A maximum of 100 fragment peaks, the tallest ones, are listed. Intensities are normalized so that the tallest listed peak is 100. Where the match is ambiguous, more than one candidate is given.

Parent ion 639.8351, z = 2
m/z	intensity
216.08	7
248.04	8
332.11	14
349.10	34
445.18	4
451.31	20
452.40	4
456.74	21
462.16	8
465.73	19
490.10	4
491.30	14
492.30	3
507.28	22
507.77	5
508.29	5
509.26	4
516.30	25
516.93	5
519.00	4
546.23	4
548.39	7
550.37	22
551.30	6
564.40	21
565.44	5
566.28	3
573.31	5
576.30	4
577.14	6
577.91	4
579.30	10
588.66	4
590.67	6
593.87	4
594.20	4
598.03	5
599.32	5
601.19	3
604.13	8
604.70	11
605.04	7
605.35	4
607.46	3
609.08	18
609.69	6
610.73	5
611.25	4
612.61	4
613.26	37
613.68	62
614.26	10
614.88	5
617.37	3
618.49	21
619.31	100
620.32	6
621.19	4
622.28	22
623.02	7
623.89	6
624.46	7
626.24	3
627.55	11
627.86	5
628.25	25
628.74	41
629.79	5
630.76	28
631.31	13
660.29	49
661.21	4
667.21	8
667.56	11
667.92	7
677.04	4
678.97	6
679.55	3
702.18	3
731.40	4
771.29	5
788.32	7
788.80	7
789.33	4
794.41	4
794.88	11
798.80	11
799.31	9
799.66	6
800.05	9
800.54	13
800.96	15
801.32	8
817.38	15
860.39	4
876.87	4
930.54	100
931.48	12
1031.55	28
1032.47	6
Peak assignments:
y2+ +ND 248.04
y3+ +T 349.10
y4+ +I 462.16
y6+ +PT 660.29
y7+ +A 731.40
y8+ +G 788.32
b1+ +[+304.2071]-W 491.30
b2+ +G 548.39
b3+ +A 619.31
b5+ +PT 817.38
b6+ +I 930.54
b7+ +T 1031.55
y3-NH3+ 332.11
y4-NH3+ 445.18
y5-NH3+ 546.23
y8-NH3+ 771.29
precursor-H2O++ 630.76
b1+ M+1 492.30
b3+ M+1 620.32
y6+ M+1 661.21
b6+ M+1 931.48
b7+ M+1 1032.47
Peptide call: [+304.2071]-WGAPTITND
Confidence: 99%
Modifications: a TMTpro tag on the N-terminus
Precursor mass error: -1.6 ppm
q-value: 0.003
Peptide ends: one end was not made by the enzyme
Order not shown by the fragments: P4-T5, N8-D9

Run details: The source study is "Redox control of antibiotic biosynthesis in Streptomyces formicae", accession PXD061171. The sample was taken from Streptomyces formicae. Experimental condition: material: whole-cell biomass; medium: SFM agar; time: 5 days growth. Peptides were generated by digestion with trypsin. Instrument and fragmentation method: Orbitrap Eclipse, CID. Fragment m/z values are accurate only to about 0.5.